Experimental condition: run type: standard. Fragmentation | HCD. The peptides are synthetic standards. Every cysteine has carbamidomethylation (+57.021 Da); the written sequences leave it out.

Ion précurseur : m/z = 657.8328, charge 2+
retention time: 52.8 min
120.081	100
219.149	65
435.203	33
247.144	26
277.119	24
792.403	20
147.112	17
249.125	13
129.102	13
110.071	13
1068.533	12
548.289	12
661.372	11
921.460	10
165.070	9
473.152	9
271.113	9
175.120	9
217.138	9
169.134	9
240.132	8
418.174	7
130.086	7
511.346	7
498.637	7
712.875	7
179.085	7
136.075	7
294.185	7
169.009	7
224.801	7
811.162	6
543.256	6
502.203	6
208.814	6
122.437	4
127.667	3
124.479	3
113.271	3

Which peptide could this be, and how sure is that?
FVFEMLLCQK
Confidence in the match: 0.99

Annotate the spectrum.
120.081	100 [F immonium]
219.149	65 [a2]
435.203	33 [y3]
247.144	26 [b2]
277.119	24 [int. FE]
792.403	20 [y6]
147.112	17 [y1]
249.125	13 [int. FE-CO]
129.102	13 [y1-H2O]
110.071	13 [none]
1068.533	12 [y8]
548.289	12 [y4]
661.372	11 [y5]
921.460	10 [y7]
165.070	9 [none]
473.152	9 [none]
271.113	9 [none]
175.120	9 [none]
217.138	9 [none]
169.134	9 [none]
240.132	8 [none]
418.174	7 [y3-NH3]
130.086	7 [y1-NH3]
511.346	7 [none]
498.637	7 [none]
712.875	7 [none]
179.085	7 [none]
136.075	7 [none]
294.185	7 [none]
169.009	7 [none]
224.801	7 [none]
811.162	6 [none]
543.256	6 [none]
502.203	6 [none]
208.814	6 [none]
122.437	4 [none]
127.667	3 [none]
124.479	3 [none]
113.271	3 [none]

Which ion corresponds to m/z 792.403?
m/z 792.403 is labelled y6, which refers to the last 6 residues (MLLCQK), charge 1+.

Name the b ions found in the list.
b2.